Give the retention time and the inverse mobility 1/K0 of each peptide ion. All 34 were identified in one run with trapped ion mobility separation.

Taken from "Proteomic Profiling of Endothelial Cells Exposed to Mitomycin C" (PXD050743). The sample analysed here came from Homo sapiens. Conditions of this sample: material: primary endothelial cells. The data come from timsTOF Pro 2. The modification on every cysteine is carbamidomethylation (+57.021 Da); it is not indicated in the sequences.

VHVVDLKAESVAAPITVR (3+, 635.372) RT 32.8 min; 1/K0 = 0.945
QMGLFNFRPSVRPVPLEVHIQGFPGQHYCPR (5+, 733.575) RT 52.3 min; 1/K0 = 1.026
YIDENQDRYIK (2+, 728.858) RT 13.3 min; 1/K0 = 0.979
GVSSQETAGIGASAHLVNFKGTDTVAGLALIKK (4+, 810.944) RT 45.5 min; 1/K0 = 1.029
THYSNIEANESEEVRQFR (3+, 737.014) RT 18.5 min; 1/K0 = 0.945
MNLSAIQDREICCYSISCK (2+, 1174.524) RT 35.4 min; 1/K0 = 1.229
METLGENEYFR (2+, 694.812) RT 29.0 min; 1/K0 = 0.954
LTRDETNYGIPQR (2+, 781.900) RT 14.3 min; 1/K0 = 1.007
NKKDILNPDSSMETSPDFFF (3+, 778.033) RT 53.2 min; 1/K0 = 0.880
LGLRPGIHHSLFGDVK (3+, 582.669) RT 26.2 min; 1/K0 = 0.881
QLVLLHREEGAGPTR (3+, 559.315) RT 17.0 min; 1/K0 = 0.805
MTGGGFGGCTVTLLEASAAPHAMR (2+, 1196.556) RT 46.1 min; 1/K0 = 1.401
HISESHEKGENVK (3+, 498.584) RT 5.3 min; 1/K0 = 0.823
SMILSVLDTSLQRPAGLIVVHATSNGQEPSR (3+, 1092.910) RT 57.0 min; 1/K0 = 1.243
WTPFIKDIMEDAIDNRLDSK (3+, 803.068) RT 57.0 min; 1/K0 = 0.992
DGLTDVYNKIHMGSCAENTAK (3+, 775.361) RT 33.5 min; 1/K0 = 0.943
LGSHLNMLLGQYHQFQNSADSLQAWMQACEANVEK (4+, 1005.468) RT 58.1 min; 1/K0 = 1.100
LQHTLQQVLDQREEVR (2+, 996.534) RT 24.7 min; 1/K0 = 1.165
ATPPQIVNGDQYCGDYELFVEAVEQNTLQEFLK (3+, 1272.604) RT 63.5 min; 1/K0 = 1.129
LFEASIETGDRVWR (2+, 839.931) RT 35.5 min; 1/K0 = 1.093
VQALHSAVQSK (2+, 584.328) RT 8.2 min; 1/K0 = 0.922
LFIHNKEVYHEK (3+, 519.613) RT 10.9 min; 1/K0 = 0.783
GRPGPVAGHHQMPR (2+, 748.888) RT 6.7 min; 1/K0 = 0.986
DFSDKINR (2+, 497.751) RT 10.9 min; 1/K0 = 0.827
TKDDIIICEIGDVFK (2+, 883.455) RT 55.1 min; 1/K0 = 1.093
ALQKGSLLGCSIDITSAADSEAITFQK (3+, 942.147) RT 50.4 min; 1/K0 = 1.144
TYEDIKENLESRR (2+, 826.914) RT 15.5 min; 1/K0 = 1.063
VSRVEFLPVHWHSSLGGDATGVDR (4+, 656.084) RT 37.8 min; 1/K0 = 0.861
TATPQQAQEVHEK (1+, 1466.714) RT 7.1 min; 1/K0 = 1.546
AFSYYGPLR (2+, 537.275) RT 30.4 min; 1/K0 = 0.852
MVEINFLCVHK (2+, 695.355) RT 42.1 min; 1/K0 = 0.988
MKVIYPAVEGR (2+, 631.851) RT 21.9 min; 1/K0 = 0.934
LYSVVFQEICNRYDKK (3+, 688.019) RT 37.0 min; 1/K0 = 0.890
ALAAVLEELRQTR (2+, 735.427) RT 42.1 min; 1/K0 = 1.014